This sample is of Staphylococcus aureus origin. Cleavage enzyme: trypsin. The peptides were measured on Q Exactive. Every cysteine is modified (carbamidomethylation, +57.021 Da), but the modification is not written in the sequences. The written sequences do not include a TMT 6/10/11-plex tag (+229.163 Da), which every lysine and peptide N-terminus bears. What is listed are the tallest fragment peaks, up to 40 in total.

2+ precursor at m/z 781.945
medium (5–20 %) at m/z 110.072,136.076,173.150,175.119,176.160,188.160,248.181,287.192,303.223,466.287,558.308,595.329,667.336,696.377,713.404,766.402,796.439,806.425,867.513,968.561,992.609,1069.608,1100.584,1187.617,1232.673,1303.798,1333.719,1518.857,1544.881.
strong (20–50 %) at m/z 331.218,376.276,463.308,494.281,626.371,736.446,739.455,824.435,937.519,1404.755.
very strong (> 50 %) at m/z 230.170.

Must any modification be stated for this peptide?
No reportable modification.

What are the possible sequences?
TYTTQIYSK 99%

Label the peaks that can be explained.
136.076  immonium Y
230.170  tag ion
303.223  a1
331.218  b1
376.276  y1
463.308  y2
466.287  a2
494.281  b2
595.329  b3
626.371  y3
696.377  b4
739.455  y4
796.439  a5
806.425  b5-H2O
824.435  b5
867.513  y5
937.519  b6
968.561  y6
1069.608  y7
1100.584  b7
1187.617  b8
1232.673  y8

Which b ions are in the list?
b1, b2, b3, b4, b5, b6, b7 and b8.

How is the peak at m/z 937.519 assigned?
That peak, m/z 937.519, is b6: the first 6 residues (TYTTQI), charge 1+.

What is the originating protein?
Transporter (yhdH, A0A090LZ28), residues 71 to 79; number of other genes with the same peptide: 6.